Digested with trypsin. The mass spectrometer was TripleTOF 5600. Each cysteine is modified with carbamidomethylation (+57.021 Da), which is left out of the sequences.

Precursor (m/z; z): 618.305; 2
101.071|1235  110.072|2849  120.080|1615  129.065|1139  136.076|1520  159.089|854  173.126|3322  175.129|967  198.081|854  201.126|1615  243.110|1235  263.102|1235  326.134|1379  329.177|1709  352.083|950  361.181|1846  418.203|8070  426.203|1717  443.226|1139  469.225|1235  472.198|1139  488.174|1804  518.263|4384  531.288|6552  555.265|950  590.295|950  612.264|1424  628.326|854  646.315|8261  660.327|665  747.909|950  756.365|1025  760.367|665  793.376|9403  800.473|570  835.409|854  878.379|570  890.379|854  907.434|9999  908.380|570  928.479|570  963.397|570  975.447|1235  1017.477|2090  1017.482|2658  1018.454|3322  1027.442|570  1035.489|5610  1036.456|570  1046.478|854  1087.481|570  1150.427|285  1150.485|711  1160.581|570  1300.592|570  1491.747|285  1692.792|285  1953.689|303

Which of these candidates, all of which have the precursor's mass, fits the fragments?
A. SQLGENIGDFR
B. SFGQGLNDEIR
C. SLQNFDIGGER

C, namely SLQNFDIGGER. Ion matches (b and y): 3 for A, 2 for B and 11 for C.

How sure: 99%
Peak annotations: y_8 = 907.434, y_7 = 793.376, y_6 = 646.315, y_4 = 418.203, y_5 = 531.288, y_9 = 1035.489, a_2 = 173.126, y_9-NH3 = 1018.454, y_9-H2O = 1017.477, y_3 = 361.181, b_4-NH3 = 426.203, b_3 = 329.177, imm. F = 120.080, b_2 = 201.126, imm. Q = 101.071, internal QN = 243.110, internal FD = 263.102, b_4 = 443.226, b_5 = 590.295